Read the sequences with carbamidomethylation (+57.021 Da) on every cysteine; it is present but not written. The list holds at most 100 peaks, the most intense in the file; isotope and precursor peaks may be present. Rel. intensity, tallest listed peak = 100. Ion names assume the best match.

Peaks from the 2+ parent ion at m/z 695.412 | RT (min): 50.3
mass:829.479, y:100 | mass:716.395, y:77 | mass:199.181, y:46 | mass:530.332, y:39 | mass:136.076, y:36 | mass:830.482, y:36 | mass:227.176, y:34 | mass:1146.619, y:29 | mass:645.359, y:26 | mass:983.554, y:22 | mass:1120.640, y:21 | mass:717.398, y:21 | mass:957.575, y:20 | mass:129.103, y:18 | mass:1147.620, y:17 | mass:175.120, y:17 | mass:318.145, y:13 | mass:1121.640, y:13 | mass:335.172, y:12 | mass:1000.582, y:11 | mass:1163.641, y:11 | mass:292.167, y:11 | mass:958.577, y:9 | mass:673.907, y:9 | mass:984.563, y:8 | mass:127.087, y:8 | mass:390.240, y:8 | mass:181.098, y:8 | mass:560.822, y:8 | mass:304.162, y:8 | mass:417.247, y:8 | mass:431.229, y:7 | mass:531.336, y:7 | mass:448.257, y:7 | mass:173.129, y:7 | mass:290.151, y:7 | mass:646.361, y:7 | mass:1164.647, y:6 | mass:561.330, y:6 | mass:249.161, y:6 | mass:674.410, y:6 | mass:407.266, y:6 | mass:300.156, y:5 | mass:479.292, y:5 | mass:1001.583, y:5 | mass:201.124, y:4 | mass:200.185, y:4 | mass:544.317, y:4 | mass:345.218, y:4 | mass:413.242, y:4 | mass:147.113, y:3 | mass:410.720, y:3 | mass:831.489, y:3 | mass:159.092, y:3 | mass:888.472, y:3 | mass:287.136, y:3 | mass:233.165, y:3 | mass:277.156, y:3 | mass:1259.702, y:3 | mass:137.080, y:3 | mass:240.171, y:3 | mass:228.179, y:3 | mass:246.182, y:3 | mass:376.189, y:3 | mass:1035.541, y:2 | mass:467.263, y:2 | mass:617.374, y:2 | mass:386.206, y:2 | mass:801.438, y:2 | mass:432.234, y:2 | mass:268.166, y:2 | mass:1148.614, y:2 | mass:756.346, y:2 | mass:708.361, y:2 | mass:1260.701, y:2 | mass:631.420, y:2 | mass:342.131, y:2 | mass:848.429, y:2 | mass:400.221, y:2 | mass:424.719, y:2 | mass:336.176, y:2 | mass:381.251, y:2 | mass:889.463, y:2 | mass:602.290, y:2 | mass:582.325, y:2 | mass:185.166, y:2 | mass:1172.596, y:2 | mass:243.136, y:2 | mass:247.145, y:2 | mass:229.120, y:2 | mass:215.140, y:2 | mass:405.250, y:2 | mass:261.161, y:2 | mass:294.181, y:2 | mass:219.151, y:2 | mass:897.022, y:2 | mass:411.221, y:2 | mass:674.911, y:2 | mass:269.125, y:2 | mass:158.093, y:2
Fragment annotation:
m/z 175.120: y1 +R
m/z 304.162: y2 +E
m/z 417.247: y3 +I
m/z 530.332: y4 +L
m/z 645.359: y5 +D
m/z 716.395: y6 +A
m/z 829.479: y7 +L
m/z 1000.582: y8 +K(carb)
m/z 1163.641: y9 +Y
m/z 582.325: y9^2+
m/z 227.176: b2 +LL
m/z 390.240: b3 +Y
m/z 158.093: y1-17
m/z 287.136: y2-17
m/z 400.221: y3-17
m/z 983.554: y8-17
m/z 1146.619: y9-17
m/z 1259.702: y10-17
m/z 544.317: b4-17
m/z 199.181: a2
m/z 201.124: internal-DL-28
m/z 215.140: internal-IE-28
m/z 229.120: internal-DL
m/z 243.136: internal-IE
m/z 249.161: internal-LY-28
m/z 277.156: internal-LY
m/z 300.156: internal-LAD
m/z 335.172: internal-YK(carb)
m/z 413.242: internal-LADL
m/z 448.257: internal-LYK(carb)
m/z 136.076: immonium Y
m/z 137.080: immonium Y iso1
m/z 200.185: a2 iso1
m/z 228.179: b2 iso1
m/z 336.176: internal-YK(carb) iso1
m/z 531.336: y4 iso1
m/z 646.361: y5 iso1
m/z 717.398: y6 iso1
m/z 830.482: y7 iso1
m/z 831.489: y7 iso2
m/z 984.563: y8-17 iso1
m/z 1001.583: y8 iso1
m/z 1147.620: y9-17 iso1
m/z 1148.614: y9-17 iso2
m/z 1164.647: y9 iso1
m/z 1260.701: y10-17 iso1
Best candidate: LLYK(carb)LADLIER 0.90
Modified residues: carbamylation on K4
Elemental formula: C64H108N16O18
Calculated mass: 1388.8028 Da
From protein: Aldehyde dehydrogenase 1A1 (ALDH1A1, P00352)
Species: Homo sapiens
Neutral mass: 1388.809 Da
Order not shown by the fragments: none

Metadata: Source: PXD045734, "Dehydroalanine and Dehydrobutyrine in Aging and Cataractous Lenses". The analysed material came from Homo sapiens. The sample: material: lens fiber cells; extract: urea-insoluble fraction; lens region: inner nucleus. Cleavage enzyme: trypsin. The fragmentation method was HCD, and the measurements were made on Q Exactive.